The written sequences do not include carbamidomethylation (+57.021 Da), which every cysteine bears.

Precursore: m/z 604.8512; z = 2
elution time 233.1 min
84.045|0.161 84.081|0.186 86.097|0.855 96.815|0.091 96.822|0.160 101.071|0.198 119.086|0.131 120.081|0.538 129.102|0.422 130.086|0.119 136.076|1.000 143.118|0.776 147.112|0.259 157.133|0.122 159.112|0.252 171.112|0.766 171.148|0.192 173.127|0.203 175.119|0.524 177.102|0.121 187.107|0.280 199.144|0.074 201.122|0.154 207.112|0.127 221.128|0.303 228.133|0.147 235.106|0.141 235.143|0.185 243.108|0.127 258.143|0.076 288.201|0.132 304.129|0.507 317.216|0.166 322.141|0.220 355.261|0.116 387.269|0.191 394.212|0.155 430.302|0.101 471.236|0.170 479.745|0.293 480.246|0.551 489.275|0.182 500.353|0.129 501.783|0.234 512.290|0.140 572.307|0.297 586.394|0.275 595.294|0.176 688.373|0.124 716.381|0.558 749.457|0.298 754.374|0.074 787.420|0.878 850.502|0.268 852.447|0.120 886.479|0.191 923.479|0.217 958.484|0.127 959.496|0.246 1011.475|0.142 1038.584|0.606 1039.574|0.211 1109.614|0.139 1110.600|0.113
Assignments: 147.112 [y1 +K], 317.216 [y3 +GI], 430.302 [y4 +L], 586.394 [y6 +GV], 749.457 [y7 +Y], 850.502 [y8 +T], 1038.584 [y10 +ST], 1109.614 [y11 +A], 171.112 [b2 +VA], 258.143 [b3 +S], 129.102 [y1-H2O], 130.086 [y1-NH3], 143.118 [a2], 304.129 [int. TYG-H2O], 322.141 [int. TYG], 84.081 [imm K-NH3], 86.097 [imm L/I], 136.076 [imm Y]
Putative IDs:
1) VASTTYGVLGIK [90%]
PTMs: none
Formula: C55H93N13O17
Mass error: +5.5 ppm
Intensity explained: 41%
Backbone bonds with an ion: 9 of 11
Precursor neutral mass: 1207.688 Da
Order not shown by the fragments: G7-V8, G10-I11

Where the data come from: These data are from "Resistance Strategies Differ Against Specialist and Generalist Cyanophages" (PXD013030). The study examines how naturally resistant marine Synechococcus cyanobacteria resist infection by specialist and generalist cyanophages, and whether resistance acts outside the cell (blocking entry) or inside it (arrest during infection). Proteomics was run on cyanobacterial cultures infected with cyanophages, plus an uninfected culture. Recorded for this sample: organism: Synechococcus; treatment: uninfected. Enzyme used for proteolysis: trypsin. Instrument = Q Exactive; fragmentation = HCD.